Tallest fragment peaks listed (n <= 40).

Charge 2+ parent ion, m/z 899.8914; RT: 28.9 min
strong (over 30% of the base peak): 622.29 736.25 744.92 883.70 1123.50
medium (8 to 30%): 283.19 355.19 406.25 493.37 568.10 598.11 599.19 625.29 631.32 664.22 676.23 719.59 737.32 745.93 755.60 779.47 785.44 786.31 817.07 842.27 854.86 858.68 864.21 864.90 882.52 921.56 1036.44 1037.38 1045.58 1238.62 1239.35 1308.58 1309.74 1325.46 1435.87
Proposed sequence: YFYSDSDGKNESSSGR (near certain)
PTMs: none
Calculated mass: 1797.7442 Da
Precursor error: +13.4 ppm
Bonds covered: 11 of 15
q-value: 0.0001
Measured neutral mass: 1797.768 Da
Ion assignments: a2+ at 283.19 | y4+ at 406.25 | y5+ at 493.37 | y6+ at 622.29 | b5+ at 676.23 | y7+ at 736.25 | y7+ iso1 at 737.32 | y14++ at 744.92 | y8+ at 864.21 | y9+ at 921.56 | y10+ at 1036.44 | y10+ iso1 at 1037.38 | b9-H2O+ at 1045.58 | y11+ at 1123.50 | y12+ at 1238.62 | y13-NH3+ at 1308.58 | y13-NH3+ iso1 at 1309.74 | y13+ at 1325.46

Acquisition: Sample conditions: organism: Azotobacter chroococcum; strain: NCIMB 8003; material: cells. Digest: trypsin. Fragmentation by CID; spectra measured on Orbitrap Fusion. Fragment masses are of low resolution, good to about 0.5 m/z.